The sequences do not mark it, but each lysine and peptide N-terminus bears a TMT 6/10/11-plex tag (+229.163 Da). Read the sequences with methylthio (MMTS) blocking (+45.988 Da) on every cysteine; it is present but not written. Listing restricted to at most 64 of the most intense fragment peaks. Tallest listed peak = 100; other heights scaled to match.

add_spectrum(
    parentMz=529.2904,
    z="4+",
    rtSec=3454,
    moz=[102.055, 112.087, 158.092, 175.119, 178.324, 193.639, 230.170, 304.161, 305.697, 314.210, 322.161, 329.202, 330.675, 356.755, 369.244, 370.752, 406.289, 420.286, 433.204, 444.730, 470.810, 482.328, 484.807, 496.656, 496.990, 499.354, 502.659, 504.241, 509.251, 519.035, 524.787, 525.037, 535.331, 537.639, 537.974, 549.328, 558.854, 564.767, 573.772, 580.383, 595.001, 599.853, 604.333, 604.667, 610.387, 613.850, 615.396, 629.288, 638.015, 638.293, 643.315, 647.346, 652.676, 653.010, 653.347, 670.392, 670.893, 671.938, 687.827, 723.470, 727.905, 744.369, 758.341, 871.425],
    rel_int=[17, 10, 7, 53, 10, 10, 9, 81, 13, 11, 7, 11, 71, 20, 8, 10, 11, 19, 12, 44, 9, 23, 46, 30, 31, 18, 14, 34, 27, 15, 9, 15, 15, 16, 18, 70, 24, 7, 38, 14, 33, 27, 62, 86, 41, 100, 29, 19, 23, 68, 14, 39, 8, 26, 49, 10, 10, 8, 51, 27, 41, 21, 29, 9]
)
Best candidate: RIQLVEEELDRAQ(+0.98)ER
Probability correct: 98%
Could also be: none in contention
PTMs: deamidation on Q13
Formula: C86[13C]4H153N26[15N]O31
Theoretical neutral mass: 2113.1330 Da
Bond coverage: 14 of 14
Order not shown by the fragments: none
Fragment annotation: 102.055 immonium E | 112.087 immonium R-NH3 | 158.092 y(1)-NH3 | 175.119 y(1) | 193.639 b(1)(2+) | 230.170 whole tag | 304.161 y(2) | 305.697 b(3)-NH3(2+) | 314.210 b(3)(2+) | 322.161 y(5)-NH3(2+) | 330.675 y(5)(2+) | 370.752 b(4)(2+) | 420.286 b(5)(2+) | 433.204 y(3) | 444.730 y(7)(2+) | 482.328 b(2)-NH3 | 484.807 b(6)(2+) | 499.354 b(2) | 504.241 y(4) | 509.251 y(8)(2+) | 524.787 precursor-H2O(4+) | 525.037 precursor-NH3(4+) | 537.639 b(11)(3+) | 537.974 b(11)(3+) iso1 | 549.328 b(7)(2+) | 564.767 y(9)-H2O(2+) | 573.772 y(9)(2+) | 604.333 b(13)(3+) | 604.667 b(13)(3+) iso1 | 610.387 b(3)-NH3 | 613.850 b(8)(2+) | 629.288 y(10)-H2O(2+) | 638.293 y(10)(2+) | 643.315 y(5)-NH3 | 647.346 b(14)(3+) | 670.392 b(9)(2+) | 670.893 b(9)(2+) iso1 | 687.827 y(11)(2+) | 723.470 b(4)-NH3 | 727.905 b(10)(2+) | 744.369 y(12)(2+) | 758.341 y(6)-NH3 | 871.425 y(7)-NH3

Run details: Organism: Mus musculus. Sample conditions: strain: C57BL/6J; material: quadriceps muscle; extract: TiO2 phosphopeptide enrichment (acetyl-lysine flow-through); sex: female; mixed groups: young, aged, aged + Corylin, pooled reference. Cleavage enzyme: trypsin. Measurements were performed with Orbitrap Fusion Lumos as the instrument.